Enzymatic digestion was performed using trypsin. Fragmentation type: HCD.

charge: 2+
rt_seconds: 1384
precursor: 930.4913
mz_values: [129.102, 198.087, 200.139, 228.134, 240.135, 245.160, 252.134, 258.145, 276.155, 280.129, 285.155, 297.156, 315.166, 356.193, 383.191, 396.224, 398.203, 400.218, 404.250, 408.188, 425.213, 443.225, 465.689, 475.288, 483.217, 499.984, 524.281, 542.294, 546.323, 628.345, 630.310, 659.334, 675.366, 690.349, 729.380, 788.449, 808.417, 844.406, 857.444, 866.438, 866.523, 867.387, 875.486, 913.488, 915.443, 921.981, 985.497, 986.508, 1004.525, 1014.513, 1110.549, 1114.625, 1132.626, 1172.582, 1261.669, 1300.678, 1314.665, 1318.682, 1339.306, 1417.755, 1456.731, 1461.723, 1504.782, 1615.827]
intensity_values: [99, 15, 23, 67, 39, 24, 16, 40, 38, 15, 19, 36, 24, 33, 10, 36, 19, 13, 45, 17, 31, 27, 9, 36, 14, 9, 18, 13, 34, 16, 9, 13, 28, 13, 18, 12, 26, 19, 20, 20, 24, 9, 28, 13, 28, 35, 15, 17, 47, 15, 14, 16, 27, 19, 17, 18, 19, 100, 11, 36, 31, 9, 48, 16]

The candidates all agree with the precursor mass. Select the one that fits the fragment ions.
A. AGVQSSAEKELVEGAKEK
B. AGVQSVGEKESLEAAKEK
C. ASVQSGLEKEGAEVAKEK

Answer: B
b and y ions with a match: 10 for A, 21 for B and 6 for C.

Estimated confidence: near certain, 99%
Interpreted peaks:
129.102 → y1-H2O
200.139 → a3
228.134 → b3
258.145 → y2-H2O
276.155 → y2
285.155 → internal GVQ
297.156 → internal VQS-H2O
315.166 → internal VQS
356.193 → b4
400.218 → internal EAAK
404.250 → y3
425.213 → b5-H2O
443.225 → b5
475.288 → y4
524.281 → b6-H2O
542.294 → b6
546.323 → y5
675.366 → y6
788.449 → y7
808.417 → y15-NH3++
857.444 → b17++
875.486 → y8
921.981 → parent-NH3++
985.497 → b10
986.508 → y9-H2O
1004.525 → y9
1114.625 → y10-H2O
1132.626 → y10
1261.669 → y11
1300.678 → y12-H2O
1314.665 → b13
1318.682 → y12
1417.755 → y13
1456.731 → b15
1504.782 → y14
1615.827 → y15-NH3